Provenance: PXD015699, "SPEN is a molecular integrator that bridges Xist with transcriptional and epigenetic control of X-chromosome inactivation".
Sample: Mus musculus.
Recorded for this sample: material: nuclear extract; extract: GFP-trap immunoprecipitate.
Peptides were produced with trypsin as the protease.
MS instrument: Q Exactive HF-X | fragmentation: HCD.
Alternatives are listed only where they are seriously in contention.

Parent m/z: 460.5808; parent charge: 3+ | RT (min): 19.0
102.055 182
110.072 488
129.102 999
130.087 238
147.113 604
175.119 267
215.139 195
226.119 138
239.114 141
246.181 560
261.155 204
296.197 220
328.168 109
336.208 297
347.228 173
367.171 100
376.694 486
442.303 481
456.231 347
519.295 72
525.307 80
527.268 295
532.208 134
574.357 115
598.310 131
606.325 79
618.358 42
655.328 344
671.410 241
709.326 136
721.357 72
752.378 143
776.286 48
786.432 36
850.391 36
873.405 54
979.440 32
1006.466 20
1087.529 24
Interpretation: TQHQVDPEAKVK, 0.99
Mods: none | Error: +0.1 ppm | Intensity explained: 51% | Bond coverage: 7 of 11 | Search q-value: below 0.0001 | Organism: Mus musculus | Measured neutral mass: 1378.721 Da
Annotated peaks: y1 147.113, y2 246.181, y5 574.357, y6 671.410, y6++ 336.208, y7 786.432, b3 367.171, b6 709.326, b9 1006.466, y1-H2O 129.102, y1-NH3 130.087, b4-H2O++ 239.114, PEAKV internal 525.307, imm. E 102.055, imm. H 110.072